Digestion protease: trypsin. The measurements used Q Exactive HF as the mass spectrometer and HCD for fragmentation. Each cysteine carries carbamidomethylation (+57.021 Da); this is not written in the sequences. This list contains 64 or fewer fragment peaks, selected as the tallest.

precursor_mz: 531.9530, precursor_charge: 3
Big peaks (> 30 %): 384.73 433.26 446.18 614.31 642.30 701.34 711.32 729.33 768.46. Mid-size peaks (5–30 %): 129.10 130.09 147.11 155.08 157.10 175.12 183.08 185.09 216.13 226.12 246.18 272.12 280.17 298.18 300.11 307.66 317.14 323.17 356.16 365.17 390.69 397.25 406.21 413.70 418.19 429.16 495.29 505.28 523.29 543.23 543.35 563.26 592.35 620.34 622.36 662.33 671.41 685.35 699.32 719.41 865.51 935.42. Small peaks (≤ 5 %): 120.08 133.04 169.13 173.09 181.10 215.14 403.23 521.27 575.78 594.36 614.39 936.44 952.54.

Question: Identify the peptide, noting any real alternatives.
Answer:
  CREPVSPPGAPTVVK: confident, 99%

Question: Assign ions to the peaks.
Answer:
ion	m/z
y8+	768.46
y9++	433.26
b6+	729.33
b6-H2O+	711.32
y8++	384.73
a6+	701.34
a5+	614.31
b5+	642.30
b3+	446.18
y7+	671.41
y1-H2O+	129.10
y5+	543.35
y9+	865.51
b4++	272.12
internal-SP-CO	157.10
b4+	543.23
y1+	147.11
internal-PGAPTV	523.29
b6++	365.17
b2-NH3+	300.11
y2+	246.18
internal-PTV	298.18
internal-PPGA	323.17
internal-PTVV	397.25
internal-PTV-H2O	280.17
b2+	317.14
b6-H2O++	356.16
internal-PG	155.08
internal-PGA	226.12
internal-SP	185.09
a3+	418.19
b7++	413.70
y1-NH3+	130.09
b3-NH3+	429.16
internal-PPGAPT	521.27
a1+	133.04
y4-NH3++	215.14
y10+	952.54
y6+	614.39